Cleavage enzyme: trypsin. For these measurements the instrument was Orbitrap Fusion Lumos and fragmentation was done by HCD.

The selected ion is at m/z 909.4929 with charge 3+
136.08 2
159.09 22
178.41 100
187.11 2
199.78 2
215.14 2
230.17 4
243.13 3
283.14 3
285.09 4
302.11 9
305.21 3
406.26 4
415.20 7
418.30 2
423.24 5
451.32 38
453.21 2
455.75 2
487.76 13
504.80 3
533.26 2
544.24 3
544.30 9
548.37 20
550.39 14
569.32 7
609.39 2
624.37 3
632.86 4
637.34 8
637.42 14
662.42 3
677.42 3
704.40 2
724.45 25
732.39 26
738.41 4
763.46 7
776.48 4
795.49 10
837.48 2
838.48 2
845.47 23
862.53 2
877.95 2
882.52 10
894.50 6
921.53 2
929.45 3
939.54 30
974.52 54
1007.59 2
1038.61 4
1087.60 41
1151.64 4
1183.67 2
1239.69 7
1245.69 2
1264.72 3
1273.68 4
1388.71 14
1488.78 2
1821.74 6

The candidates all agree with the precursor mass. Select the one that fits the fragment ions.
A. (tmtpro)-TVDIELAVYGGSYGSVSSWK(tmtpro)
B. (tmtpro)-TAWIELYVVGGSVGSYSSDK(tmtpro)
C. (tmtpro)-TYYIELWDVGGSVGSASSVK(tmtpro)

Option: C; peptide: (tmtpro)-TYYIELWDVGGSVGSASSVK(tmtpro).

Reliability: high
Labelled peaks: 136.08 -> imm. Y | 159.09 -> imm. W | 187.11 -> int. SV | 215.14 -> int. IE-CO | 243.13 -> int. IE | 302.11 -> int. WD | 305.21 -> intact tag | 406.26 -> b1 | 415.20 -> int. LWD | 451.32 -> y1 | 544.24 -> int. ELWD | 550.39 -> y2 | 569.32 -> b2 | 637.42 -> y3 | 704.40 -> a3 | 724.45 -> y4 | 732.39 -> b3 | 795.49 -> y5 | 845.47 -> b4 | 882.52 -> y6 | 921.53 -> y7-H2O | 939.54 -> y7 | 974.52 -> b5 | 1038.61 -> y8 | 1087.60 -> b6 | 1239.69 -> y11 | 1245.69 -> a7 | 1273.68 -> b7 | 1388.71 -> b8